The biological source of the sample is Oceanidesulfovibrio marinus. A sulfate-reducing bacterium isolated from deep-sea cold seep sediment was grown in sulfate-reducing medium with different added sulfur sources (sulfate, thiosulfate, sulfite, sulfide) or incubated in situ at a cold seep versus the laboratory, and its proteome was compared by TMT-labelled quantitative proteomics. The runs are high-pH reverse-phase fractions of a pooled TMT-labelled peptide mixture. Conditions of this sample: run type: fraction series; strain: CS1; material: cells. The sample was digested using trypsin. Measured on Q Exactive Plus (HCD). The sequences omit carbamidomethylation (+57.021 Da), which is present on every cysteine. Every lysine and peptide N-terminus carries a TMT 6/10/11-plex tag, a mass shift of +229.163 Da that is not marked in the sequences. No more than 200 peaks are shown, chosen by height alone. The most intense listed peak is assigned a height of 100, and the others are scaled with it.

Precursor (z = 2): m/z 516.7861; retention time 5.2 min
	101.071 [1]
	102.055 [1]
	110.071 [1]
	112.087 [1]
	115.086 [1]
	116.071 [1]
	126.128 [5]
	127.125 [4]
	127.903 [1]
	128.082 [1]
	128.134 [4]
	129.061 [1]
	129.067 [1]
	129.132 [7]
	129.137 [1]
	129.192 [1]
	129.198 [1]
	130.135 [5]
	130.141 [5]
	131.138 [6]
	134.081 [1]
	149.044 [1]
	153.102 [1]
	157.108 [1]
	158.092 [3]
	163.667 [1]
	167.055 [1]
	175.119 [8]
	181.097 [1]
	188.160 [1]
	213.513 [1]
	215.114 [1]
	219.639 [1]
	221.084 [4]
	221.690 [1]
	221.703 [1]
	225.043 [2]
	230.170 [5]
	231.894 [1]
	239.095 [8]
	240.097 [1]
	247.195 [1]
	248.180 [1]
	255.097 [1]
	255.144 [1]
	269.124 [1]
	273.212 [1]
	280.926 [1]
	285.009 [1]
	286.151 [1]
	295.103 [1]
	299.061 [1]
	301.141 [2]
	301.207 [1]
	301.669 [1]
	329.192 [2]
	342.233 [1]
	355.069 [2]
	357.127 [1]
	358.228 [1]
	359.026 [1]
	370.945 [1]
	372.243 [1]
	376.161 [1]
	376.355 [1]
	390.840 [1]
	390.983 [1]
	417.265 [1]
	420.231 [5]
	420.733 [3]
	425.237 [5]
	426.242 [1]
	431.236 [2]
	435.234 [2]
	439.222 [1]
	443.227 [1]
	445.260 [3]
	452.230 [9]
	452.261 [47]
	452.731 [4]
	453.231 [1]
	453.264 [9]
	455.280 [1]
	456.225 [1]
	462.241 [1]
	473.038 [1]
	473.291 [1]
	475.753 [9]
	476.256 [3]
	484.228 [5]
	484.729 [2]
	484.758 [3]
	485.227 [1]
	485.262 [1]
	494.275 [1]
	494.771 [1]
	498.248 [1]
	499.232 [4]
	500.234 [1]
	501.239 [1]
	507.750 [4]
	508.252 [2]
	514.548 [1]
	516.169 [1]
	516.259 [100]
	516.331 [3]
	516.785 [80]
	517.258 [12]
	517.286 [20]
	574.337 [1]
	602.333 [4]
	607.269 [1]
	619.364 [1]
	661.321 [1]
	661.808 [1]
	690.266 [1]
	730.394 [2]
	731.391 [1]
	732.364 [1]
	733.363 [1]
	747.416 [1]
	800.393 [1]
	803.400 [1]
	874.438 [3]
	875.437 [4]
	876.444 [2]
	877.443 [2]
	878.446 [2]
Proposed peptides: {"AATEQQR": "90%"}
Mods: only the fixed ones | Calculated monoisotopic mass: 1031.5563 Da | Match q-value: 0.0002 | Neutral mass: 1031.558 Da | Order not shown by the fragments: none
Fragment annotation: 175.12: y1; 431.24: y3; 661.32: y5; 732.36: y6; 301.21: b1; 372.24: b2; 473.29: b3; 602.33: b4; 730.39: b5; 157.11: y1-H2O; 158.09: y1-NH3; 286.15: y2-NH3; 455.28: b3-H2O; 273.21: a1; 574.34: a4; 516.79: prec^2; 101.07: imm(Q); 102.06: imm(E); 112.09: imm(R-NH3); 230.17: intact tag; 126.13: reporter ion; 127.13: reporter ion; 128.13: reporter ion; 129.13: reporter ion; 129.14: reporter ion; 130.14: reporter ion; 130.14: reporter ion; 131.14: reporter ion; 517.29: prec^2 13C; 731.39: b5 13C; 733.36: y6 13C